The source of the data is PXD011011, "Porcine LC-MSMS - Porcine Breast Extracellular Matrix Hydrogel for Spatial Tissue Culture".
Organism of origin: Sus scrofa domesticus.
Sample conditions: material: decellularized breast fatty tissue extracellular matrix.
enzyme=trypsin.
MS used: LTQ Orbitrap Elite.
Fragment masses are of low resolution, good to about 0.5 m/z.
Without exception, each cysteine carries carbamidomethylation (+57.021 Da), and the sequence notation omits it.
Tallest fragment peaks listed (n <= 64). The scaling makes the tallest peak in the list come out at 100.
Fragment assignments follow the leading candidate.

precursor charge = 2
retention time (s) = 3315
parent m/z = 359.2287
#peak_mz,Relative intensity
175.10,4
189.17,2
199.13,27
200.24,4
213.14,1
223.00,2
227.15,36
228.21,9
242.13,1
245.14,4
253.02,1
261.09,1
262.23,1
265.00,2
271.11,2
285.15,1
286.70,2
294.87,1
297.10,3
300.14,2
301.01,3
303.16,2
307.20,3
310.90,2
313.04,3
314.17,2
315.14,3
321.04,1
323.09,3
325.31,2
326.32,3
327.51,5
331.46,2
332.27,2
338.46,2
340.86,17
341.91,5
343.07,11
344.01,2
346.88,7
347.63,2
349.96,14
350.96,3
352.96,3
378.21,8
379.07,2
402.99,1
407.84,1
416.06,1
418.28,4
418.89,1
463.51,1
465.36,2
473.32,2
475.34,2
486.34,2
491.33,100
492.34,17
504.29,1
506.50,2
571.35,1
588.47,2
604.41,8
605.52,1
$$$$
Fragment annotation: y4 (378.21), y5 +I (491.33), y6 +L (604.41), b2 +IL (227.15), a2 (199.13), precursor-H2O²⁺ (349.96), y4 13C (379.07), y5 13C (492.34), y6 13C (605.52)
Best candidate: ILISSGK, probability 80%; or another sequence or form, probability 20%
Measured neutral mass: 716.443 Da